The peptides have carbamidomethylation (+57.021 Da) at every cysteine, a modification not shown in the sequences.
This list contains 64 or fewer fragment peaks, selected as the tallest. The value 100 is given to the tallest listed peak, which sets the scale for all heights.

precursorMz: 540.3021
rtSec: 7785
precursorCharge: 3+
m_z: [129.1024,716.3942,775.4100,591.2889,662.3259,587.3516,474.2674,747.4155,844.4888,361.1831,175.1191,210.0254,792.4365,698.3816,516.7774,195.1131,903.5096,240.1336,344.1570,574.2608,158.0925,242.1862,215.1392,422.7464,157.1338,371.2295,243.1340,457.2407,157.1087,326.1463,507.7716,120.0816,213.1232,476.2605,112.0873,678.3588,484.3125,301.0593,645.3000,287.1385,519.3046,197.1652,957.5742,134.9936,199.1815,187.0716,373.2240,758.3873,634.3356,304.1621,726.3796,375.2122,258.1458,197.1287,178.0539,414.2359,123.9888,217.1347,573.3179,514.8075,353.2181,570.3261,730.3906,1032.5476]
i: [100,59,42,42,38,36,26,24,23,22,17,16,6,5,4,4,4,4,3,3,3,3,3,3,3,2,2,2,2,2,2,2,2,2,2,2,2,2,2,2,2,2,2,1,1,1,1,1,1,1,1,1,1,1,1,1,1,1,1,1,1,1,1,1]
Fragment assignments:
175.1191	y1+
304.1621	y2+
361.1831	y3+
474.2674	y4+
587.3516	y5+
716.3942	y6+
844.4888	y7+
422.7464	y7++
957.5742	y8+
514.8075	y9++
375.2122	b3+
476.2605	b4+
591.2889	b5+
662.3259	b6+
775.4100	b7+
903.5096	b8+
1032.5476	b9+
516.7774	b9++
573.3179	b10++
157.1087	y1-H2O+
158.0925	y1-NH3+
287.1385	y2-NH3+
344.1570	y3-NH3+
457.2407	y4-NH3+
570.3261	y5-NH3+
698.3816	y6-H2O+
414.2359	y7-NH3++
574.2608	b5-NH3+
645.3000	b6-NH3+
758.3873	b7-NH3+
507.7716	b9-H2O++
634.3356	a6+
747.4155	a7+
187.0716	int(DA)
215.1392	int(EL-CO)
240.1336	int(KE-H2O)
242.1862	int(LK)
243.1340	int(EL)
258.1458	int(KE)
353.2181	int(LKE-H2O)
371.2295	int(LKE)
484.3125	int(LKEL)
112.0873	R-NH3 immonium
120.0816	F immonium
Sequence: RFATDALKELLGER - 0.99
Chemical formula: C71H119N21O22
Precursor error: +0.4 ppm
Backbone bonds with an ion: 11 of 13
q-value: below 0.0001
Protein: Uncharacterized protein (LtaPh_2706400, A0A640KK59)
Organism: Leishmania tarentolae
Residues whose order the peaks leave open: R1-A3

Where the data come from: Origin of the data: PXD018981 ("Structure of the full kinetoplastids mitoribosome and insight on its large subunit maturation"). The study covers Leishmania tarentolae and Trypanosoma cruzi cruzi. Digest: trypsin. Data were collected with HCD fragmentation on Q Exactive.